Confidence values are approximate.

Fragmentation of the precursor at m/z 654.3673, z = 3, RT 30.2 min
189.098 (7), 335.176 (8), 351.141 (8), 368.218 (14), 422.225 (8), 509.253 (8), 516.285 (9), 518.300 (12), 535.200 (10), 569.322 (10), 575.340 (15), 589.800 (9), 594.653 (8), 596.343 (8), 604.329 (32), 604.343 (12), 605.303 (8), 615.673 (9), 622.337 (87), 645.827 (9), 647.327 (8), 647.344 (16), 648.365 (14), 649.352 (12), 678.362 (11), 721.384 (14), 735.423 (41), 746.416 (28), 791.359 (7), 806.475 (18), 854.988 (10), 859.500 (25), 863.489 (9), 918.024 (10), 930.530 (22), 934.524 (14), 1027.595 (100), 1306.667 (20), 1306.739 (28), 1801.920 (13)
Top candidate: VHNASLIAQPALVENEKK
Conf.: almost certain
Precursor error: +3.0 ppm
Share of listed intensity explained: 63%
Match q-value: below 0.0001
Observed mass: 1960.080 Da
Stretches of unproven order: V1-A4, A8-Q9, N15-K18
Fragment matches: {"b7^2+": 368.218, "b4": 422.225, "b5": 509.253, "b10^2+": 516.285, "y4": 518.300, "y10-18^2+": 569.322, "b6-18": 604.329, "b6-17": 605.303, "b6": 622.337, "y5": 647.344, "prec-18^3+": 648.365, "b7": 735.423, "y6": 746.416, "y7": 859.500, "y8": 930.530, "b9": 934.524, "y9": 1027.595}

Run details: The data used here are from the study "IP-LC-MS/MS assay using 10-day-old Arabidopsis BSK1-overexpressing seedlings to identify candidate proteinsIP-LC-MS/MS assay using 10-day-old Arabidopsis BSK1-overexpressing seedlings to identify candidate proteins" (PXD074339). Species sampled: Arabidopsis thaliana. The sample: material: seedlings; time: 10 days; extract: anti-GFP immunoprecipitation. The digesting enzyme was trypsin. The instrument in this experiment was timsTOF Pro; ions were fragmented by CID.